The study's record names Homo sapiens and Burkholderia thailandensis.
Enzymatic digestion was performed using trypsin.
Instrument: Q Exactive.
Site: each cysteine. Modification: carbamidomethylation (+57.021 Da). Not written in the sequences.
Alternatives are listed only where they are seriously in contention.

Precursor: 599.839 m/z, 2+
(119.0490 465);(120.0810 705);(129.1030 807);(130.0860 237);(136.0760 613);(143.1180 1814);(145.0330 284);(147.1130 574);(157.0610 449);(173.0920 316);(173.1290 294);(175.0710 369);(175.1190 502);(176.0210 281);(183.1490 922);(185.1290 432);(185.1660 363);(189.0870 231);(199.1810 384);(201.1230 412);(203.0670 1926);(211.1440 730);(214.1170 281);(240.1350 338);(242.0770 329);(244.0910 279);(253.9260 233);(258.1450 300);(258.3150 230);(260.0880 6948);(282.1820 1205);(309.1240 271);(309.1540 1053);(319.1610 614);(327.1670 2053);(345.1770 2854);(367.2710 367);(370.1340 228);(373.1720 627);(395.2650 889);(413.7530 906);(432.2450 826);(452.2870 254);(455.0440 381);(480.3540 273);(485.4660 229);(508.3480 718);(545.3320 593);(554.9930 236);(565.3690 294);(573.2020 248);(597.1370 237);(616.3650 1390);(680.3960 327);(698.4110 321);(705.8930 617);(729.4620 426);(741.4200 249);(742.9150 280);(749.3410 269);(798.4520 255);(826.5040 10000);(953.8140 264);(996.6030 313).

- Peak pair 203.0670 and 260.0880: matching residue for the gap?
  The observed gap, 57.0210, agrees with the residue mass of glycine (G), 57.0215.

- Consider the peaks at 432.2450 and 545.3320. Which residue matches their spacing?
  The interval measures 113.0870 and matches leucine or isoleucine (L/I), residue mass 113.0841.

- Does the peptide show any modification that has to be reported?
  Modifications to report: none.

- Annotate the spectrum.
  y1-H2O = 129.1030; y1-NH3 = 130.0860; y1 = 147.1130; a2 = 175.0710; IP-CO internal = 183.1490; LA internal = 185.1290; b2 = 203.0670; IP internal = 211.1440; b3-H2O = 242.0770; b3 = 260.0880; PLA internal = 282.1820; y3 = 319.1610; a4 = 345.1770; b4 = 373.1720; IPLA internal = 395.2650; y8++ = 413.7530; y4 = 432.2450; PLALL internal = 508.3480; y5 = 545.3320; PLALLG internal = 565.3690; y6 = 616.3650; y7 = 729.4620; y8 = 826.5040; y10 = 996.6030

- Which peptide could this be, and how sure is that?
  SDGIPLALLGDK
Certainty: confident, 99%

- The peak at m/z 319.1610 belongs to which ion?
  At m/z 319.1610 the ion is y3, which denotes the last 3 residues (GDK), charge 1+.

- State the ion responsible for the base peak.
  At m/z 826.5040 the ion is y8, which denotes the last 8 residues (PLALLGDK), charge 1+.

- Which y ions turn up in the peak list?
  y1, y3, y4, y5, y6, y7, y8 and y10.